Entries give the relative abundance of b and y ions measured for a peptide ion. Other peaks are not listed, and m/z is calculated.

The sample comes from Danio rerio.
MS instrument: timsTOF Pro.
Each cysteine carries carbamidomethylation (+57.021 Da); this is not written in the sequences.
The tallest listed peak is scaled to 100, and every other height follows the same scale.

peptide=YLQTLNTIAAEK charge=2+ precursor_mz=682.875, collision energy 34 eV
[276.155, 100] <y2>,
[277.155, 40] <b2>,
[347.193, 57] <y3>,
[405.213, 59] <b3>,
[418.230, 40] <y4>,
[506.261, 30] <b4>,
[531.314, 7] <y5>,
[619.345, 35] <b5>,
[632.361, 23] <y6>,
[746.404, 15] <y7>,
[834.436, 7] <b7>,
[859.488, 29] <y8>,
[960.536, 33] <y9>,
[1088.595, 40] <y10>,
[1089.594, 22] <b10>

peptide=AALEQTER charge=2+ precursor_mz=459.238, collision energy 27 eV
[304.162, 36] <y2>,
[385.208, 16] <b4>,
[405.209, 52] <y3>,
[513.267, 22] <b5>,
[533.268, 75] <y4>,
[662.310, 100] <y5>,
[743.357, 31] <b7>,
[775.394, 29] <y6>,
[846.432, 17] <y7>

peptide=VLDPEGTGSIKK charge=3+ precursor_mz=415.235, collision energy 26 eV
[213.160, 4] <b2>,
[266.676, 9] <y5^2>,
[275.208, 18] <y2>,
[317.200, 6] <y6^2>,
[328.187, 15] <b3>,
[345.711, 7] <y7^2>,
[388.292, 7] <y3>,
[410.232, 4] <y8^2>,
[425.239, 8] <b4>,
[458.759, 100] <y9^2>,
[475.324, 11] <y4>,
[516.272, 9] <y10^2>,
[532.345, 39] <y5>,
[554.282, 4] <b5>,
[572.814, 7] <y11^2>,
[611.304, 23] <b6>,
[633.393, 13] <y6>,
[690.414, 35] <y7>,
[712.351, 7] <b7>,
[819.457, 42] <y8>,
[856.405, 2] <b9>,
[916.510, 11] <y9>,
[1031.537, 3] <y10>

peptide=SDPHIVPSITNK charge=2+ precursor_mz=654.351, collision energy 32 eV
[261.156, 21] <y2>,
[300.119, 8] <b3>,
[362.203, 29] <y3>,
[437.178, 48] <b4>,
[475.287, 6] <y4>,
[550.262, 56] <b5>,
[562.320, 25] <y5>,
[649.330, 36] <b6>,
[659.372, 99] <y6>,
[746.383, 7] <b7>,
[758.441, 100] <y7>,
[833.415, 15] <b8>,
[871.525, 35] <y8>,
[946.499, 19] <b9>,
[1008.584, 3] <y9>,
[1047.547, 3] <b10>,
[1105.636, 12] <y10>,
[1161.590, 5] <b11>